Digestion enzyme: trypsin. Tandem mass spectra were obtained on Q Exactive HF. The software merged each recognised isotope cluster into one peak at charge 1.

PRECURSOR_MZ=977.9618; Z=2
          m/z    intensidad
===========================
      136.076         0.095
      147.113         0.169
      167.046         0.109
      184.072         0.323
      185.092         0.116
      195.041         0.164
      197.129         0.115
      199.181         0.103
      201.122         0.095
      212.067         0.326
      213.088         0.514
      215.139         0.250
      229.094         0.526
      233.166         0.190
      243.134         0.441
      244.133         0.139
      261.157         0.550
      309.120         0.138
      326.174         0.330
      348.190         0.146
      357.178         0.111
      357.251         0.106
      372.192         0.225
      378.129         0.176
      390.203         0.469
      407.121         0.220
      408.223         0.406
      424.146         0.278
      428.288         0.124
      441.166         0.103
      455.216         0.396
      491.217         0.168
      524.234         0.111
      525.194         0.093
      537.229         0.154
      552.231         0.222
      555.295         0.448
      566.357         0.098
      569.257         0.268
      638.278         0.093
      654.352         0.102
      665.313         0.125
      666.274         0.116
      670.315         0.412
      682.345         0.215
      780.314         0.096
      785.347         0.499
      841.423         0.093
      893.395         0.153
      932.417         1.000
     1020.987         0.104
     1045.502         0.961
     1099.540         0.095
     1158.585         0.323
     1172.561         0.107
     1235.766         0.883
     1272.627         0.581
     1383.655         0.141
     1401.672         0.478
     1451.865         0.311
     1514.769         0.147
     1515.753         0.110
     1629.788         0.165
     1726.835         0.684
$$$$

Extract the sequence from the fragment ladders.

From precursor m/z 977.9618 and charge 2+, the neutral mass comes to 1953.909 Da.

Starting from water plus a proton (19.018), the y series reads from the C-terminus:
y1 147.113: +128.095 = K
y2 261.157: +114.044 = N
y3 408.223: +147.066 = F
y4 555.295: +147.072 = F
y5 670.315: +115.020 = D
y6 785.347: +115.032 = D
y7 932.417: +147.070 = F
y8 1045.502: +113.085 = L/I
y9 1158.585: +113.083 = L/I
y10 1272.627: +114.042 = N
y11 1401.672: +129.045 = E
y12 1514.769: +113.097 = L/I
y13 1629.788: +115.019 = D
y14 1726.835: +97.047 = P
From the last y ion to the intact peptide (MH+): 228.08 = a gap that fits M + P, or N + N (order open)

Reading, N- to C-terminus: [gap 228.08]PDLENLLFDDFFNK (unresolved stretches are given as masses). Leu and Ile weigh the same, so both are written L.

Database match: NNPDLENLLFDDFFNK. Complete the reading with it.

NN accounts for the 228.08 gap (calc. 228.086).
Calculated mass 1953.911 Da; observed 1953.909 Da.

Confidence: 99%
Peaks accounted for: 147.113 -> y1, 185.092 -> internal PD-CO, 212.067 -> b2-NH3, 213.088 -> internal PD, 215.139 -> internal LE-CO, 229.094 -> b2, 243.134 -> internal LE, 244.133 -> y2-NH3, 261.157 -> y2, 309.120 -> b3-NH3, 326.174 -> internal PDL, 357.178 -> internal LEN, 378.129 -> internal FDD, 408.223 -> y3, 424.146 -> b4-NH3, 455.216 -> internal PDLE, 491.217 -> internal LFDD, 537.229 -> b5-NH3, 555.295 -> y4, 569.257 -> internal PDLEN, 666.274 -> b6-NH3, 670.315 -> y5, 682.345 -> internal PDLENL, 780.314 -> b7-NH3, 785.347 -> y6, 893.395 -> b8-NH3, 932.417 -> y7, 1045.502 -> y8, 1158.585 -> y9, 1272.627 -> y10, 1383.655 -> y11-H2O, 1401.672 -> y11, 1514.769 -> y12, 1629.788 -> y13, 1726.835 -> y14